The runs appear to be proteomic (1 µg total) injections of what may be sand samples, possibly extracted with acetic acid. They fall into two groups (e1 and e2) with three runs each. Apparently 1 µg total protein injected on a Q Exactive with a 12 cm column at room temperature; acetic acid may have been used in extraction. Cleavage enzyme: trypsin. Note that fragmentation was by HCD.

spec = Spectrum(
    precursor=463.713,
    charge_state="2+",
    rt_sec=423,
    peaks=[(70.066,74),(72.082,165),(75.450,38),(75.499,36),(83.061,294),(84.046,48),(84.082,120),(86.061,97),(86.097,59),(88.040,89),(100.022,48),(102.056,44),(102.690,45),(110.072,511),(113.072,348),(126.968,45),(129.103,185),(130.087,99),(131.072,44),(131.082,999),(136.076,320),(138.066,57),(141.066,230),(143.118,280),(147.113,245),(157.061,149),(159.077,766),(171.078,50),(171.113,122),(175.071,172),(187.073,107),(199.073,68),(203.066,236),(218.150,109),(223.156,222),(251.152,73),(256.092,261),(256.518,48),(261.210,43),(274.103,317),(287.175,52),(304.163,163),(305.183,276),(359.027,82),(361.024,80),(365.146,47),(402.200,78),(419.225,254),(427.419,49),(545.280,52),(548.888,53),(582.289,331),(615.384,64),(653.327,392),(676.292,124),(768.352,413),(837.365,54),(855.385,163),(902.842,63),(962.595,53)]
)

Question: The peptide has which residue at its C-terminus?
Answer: Lysine (K).

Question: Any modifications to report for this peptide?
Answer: No, there is none to report.

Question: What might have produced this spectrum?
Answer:
#1 ASDAYNSAK (prob. 99%)

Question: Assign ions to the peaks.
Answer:
131.082	a2
159.077	b2
768.352	y7
653.327	y6
582.289	y5
136.076	immonium Y
274.103	b3
305.183	y3
256.092	b3-18
419.225	y4
147.113	y1
203.066	int. SD
141.066	b2-18
129.103	y1-18
175.071	int. SD-28
855.385	y8
84.082	immonium K-17
218.150	y2
187.073	int. DA
130.087	y1-17
88.040	immonium D
402.200	y4-17
287.175	y3-18
365.146	int. YNS

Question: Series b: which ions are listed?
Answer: b2 and b3.

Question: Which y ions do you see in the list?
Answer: y1, y2, y3, y4, y5, y6, y7 and y8.